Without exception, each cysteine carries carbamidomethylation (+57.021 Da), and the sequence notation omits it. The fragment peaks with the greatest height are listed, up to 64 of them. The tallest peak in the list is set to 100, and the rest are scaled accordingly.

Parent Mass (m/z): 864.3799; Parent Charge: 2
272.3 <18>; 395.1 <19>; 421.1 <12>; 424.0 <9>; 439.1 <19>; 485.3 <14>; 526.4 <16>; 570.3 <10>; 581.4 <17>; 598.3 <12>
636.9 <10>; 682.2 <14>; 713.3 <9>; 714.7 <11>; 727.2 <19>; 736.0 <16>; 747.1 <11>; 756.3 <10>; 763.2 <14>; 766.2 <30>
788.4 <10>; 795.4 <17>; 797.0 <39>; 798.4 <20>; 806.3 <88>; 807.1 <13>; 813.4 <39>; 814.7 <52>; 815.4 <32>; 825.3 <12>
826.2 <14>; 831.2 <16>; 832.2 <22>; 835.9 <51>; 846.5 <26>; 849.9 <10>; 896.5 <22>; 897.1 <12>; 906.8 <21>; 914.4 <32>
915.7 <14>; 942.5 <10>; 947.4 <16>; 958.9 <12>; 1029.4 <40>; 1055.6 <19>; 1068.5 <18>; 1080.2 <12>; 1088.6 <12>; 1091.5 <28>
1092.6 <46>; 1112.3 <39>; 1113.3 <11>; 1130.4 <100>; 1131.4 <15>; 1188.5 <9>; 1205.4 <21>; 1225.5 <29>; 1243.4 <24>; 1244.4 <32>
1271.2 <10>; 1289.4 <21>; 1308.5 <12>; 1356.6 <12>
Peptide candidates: {"ADANLLTDTGTESS[+79.9663]PR": "probable, 95%"}
Formula: C66H111N20O32P | Theoretical neutral mass: 1726.7411 Da | Cleavages seen: 11 of 15 | Organism: Mus musculus | Order not shown by the fragments: A1-A3, T11-E12, P15-R16
Matched peaks:
- 272.3: y2
- 421.1: y3-H2O
- 439.1: y3
- 485.3: b5
- 526.4: y4
- 570.3: a6
- 581.4: b6-NH3
- 598.3: b6
- 736.0: y13^2+
- 756.3: y6
- 795.4: y7-H2O
- 813.4: y7
- 815.4: prec-H3PO4^2+
- 914.4: y8
- 1029.4: y9
- 1055.6: b11-H2O
- 1130.4: y10
- 1131.4: y10 isotope
- 1225.5: y11-H2O
- 1243.4: y11
- 1289.4: b13
- 1356.6: y12

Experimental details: The sample material stems from Mus musculus. Tissue protein extracts separated by SDS-PAGE (65 µg), gel slices digested in-gel with trypsin; phosphopeptides enriched by SCX fractionation and IMAC; LC-MS/MS on LTQ-Velos-Orbitrap. Sample details: run type: fraction series; material: testis; extract: phosphopeptides, SCX-IMAC enrichment; fraction: 4. Proteolytic enzyme: trypsin. Peptides were fragmented with CID. Fragment tolerance: 0.5 m/z.